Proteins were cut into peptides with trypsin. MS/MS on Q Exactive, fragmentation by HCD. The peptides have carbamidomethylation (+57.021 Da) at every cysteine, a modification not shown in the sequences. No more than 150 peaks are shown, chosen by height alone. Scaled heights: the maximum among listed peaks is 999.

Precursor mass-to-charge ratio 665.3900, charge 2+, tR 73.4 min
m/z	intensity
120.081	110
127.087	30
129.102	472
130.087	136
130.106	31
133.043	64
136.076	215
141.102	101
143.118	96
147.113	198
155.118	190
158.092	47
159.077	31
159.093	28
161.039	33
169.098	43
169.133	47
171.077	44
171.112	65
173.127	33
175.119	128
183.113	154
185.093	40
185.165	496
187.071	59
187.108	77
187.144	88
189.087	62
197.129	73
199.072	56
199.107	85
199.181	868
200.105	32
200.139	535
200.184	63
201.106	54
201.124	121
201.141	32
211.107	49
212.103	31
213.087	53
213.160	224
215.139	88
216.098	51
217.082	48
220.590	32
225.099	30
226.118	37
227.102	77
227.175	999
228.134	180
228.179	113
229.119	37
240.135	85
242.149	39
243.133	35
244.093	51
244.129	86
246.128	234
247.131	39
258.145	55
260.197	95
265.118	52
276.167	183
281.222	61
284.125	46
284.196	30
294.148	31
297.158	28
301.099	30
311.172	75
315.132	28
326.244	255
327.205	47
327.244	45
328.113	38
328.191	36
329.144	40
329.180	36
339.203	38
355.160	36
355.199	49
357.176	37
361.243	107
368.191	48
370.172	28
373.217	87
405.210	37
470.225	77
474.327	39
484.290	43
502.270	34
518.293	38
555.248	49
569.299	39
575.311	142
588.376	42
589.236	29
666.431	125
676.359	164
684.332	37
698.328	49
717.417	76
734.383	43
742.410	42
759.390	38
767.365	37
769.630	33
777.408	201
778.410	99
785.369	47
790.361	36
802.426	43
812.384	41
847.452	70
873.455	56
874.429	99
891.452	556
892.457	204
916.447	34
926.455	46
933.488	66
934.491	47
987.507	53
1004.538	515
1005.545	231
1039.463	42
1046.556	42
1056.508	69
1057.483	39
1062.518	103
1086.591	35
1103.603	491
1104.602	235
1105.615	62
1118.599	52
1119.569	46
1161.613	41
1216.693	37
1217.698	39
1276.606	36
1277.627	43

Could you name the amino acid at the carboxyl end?
R = arginine.

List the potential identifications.
IIVINTTGLETR
Estimated confidence: confident, 99%

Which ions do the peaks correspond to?
227.175  b2
199.181  a2
891.452  y8
200.139  internal IN-CO
1004.538  y9
185.165  internal IV-CO
1103.603  y10
326.244  b3
1104.602  y10 iso1
1005.545  y9 iso1
213.160  internal IV
892.457  y8 iso1
777.408  y7
276.167  y2
228.134  internal IN
676.359  y6
575.311  y5
175.119  y1
228.179  b2 iso1
874.429  y8-NH3
778.410  y7 iso1
143.118  internal GL-CO
215.139  internal LE-CO
311.172  internal INT-H2O
171.112  internal GL
200.184  a2 iso1
987.507  y9-NH3
216.098  internal NT
158.092  y1-NH3
327.244  b3 iso1
1217.698  y11 iso1
518.293  y4
405.210  y3
1216.693  y11
329.180  internal INT
243.133  internal LE
159.077  internal TG

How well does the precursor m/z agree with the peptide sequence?
From the calculated m/z, 665.3905, an error of -0.7 ppm follows.

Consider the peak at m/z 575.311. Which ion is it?
Assignment for m/z 575.311: y5, i.e. the last 5 residues (GLETR), charge 1+.

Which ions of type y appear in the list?
y1, y2, y3, y4, y5, y6, y7, y8, y9, y10 and y11.